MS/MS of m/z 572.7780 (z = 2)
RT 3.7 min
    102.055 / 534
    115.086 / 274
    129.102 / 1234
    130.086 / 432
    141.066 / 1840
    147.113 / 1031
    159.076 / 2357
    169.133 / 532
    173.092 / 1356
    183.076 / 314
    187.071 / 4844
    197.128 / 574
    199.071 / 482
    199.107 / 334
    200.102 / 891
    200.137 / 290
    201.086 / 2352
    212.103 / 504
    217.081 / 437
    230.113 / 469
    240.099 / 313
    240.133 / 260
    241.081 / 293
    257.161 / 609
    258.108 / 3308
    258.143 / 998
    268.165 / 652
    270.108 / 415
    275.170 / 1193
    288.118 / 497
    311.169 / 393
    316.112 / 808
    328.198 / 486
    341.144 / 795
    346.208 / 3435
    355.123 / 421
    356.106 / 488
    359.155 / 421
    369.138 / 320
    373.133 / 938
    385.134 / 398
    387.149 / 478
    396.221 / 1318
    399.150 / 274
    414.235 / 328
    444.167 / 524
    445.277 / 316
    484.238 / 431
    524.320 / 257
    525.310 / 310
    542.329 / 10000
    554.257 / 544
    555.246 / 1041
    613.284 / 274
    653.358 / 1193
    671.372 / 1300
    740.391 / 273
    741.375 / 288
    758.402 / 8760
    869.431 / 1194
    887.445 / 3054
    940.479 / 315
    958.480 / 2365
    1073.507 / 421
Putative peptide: ADAESEPVAQK
Posterior probability: 99%
PTMs: none
Chemical formula: C47H77N13O20
Theoretical neutral mass: 1143.5408 Da
Precursor error: +0.6 ppm
Intensity explained: 85%
Backbone bonds with an ion: 10 of 10
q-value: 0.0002
Order not fixed by the main ion series: none
Peak identities: y5 542.33, y7 758.40, b2 187.07, y3 346.21, b3 258.11, y8 887.45, y9 958.48, a2 159.08, int(AE) 201.09, int(AE-CO) 173.09, int(PVAQ) 396.22, y6 671.37, y1-H2O 129.10, y8-H2O 869.43, y2 275.17, y6-H2O 653.36, y1 147.11, y2-NH3 258.14, int(AQ) 200.10, int(DAE) 316.11, int(PVA) 268.17, y2-H2O 257.16, int(PV) 197.13, imm. E 102.06, int(PV-CO) 169.13, int(AES) 288.12, y3-H2O 328.20, int(ES-H2O) 199.07, b4 387.15, a3 230.11, int(ES) 217.08, y1-NH3 130.09, a4 359.16, y10 1073.51, int(AES-H2O) 270.11, b4-H2O 369.14, y4 445.28, y9-H2O 940.48, int(AE-H2O) 183.08, b3-H2O 240.10, y7-NH3 741.38, y7-H2O 740.39

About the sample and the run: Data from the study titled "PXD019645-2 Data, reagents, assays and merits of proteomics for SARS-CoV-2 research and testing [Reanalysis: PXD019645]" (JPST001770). The proteins were cleaved with trypsin. The data come from Orbitrap Fusion Lumos.